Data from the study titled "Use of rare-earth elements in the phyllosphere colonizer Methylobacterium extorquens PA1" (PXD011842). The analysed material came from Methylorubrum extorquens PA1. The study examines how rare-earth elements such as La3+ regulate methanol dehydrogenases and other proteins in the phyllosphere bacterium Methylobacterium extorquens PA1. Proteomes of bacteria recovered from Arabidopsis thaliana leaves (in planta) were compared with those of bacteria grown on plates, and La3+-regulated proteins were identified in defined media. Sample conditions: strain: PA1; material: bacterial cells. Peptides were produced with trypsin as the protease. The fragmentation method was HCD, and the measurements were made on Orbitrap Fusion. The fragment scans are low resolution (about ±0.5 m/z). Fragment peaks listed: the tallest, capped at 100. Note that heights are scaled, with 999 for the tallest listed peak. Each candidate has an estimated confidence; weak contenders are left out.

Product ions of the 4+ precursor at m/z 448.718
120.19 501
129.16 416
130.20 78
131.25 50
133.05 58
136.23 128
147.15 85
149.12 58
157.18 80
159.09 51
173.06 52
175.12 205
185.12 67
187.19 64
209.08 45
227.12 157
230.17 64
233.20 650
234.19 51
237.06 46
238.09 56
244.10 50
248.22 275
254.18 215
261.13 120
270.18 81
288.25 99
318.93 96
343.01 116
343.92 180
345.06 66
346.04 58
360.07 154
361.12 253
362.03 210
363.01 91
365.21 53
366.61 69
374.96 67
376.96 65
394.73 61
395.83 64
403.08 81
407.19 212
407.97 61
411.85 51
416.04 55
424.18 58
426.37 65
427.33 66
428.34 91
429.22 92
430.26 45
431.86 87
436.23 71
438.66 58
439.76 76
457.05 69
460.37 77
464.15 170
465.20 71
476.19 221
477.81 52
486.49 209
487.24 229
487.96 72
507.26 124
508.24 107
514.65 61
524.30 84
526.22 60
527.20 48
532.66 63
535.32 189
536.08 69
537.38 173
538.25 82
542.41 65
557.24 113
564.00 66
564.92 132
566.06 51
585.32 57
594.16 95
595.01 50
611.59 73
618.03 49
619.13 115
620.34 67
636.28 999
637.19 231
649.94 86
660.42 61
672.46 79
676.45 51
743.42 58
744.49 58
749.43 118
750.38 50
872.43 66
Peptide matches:
1. SRYGAETDVHAEIDTK	0.99
Molecular formula: C75H118N22O29 | Theoretical neutral mass: 1790.8435 Da | Intensity explained: 31% | Bonds covered: 10 of 15 | From protein: Transcription termination/antitermination protein NusA (nusA, A0A2N9AQV6) | Organism: Methylorubrum extorquens | Order not fixed by the main ion series: S1-R2, T7-H10, I13-D14
Marked peaks: 147.15 [y1] | 248.22 [y2] | 476.19 [y4] | 676.45 [y6] | 564.92 [y10^2+] | 244.10 [b2] | 407.19 [b3] | 464.15 [b4] | 535.32 [b5] | 594.16 [b11^2+] | 129.16 [y1-H2O] | 227.12 [b2-NH3] | 431.86 [b8-H2O^2+] | 649.94 [b12-H2O^2+] | 507.26 [a5] | 636.28 [a6] | 136.23 [Imm-Y] | 465.20 [b4 isotope]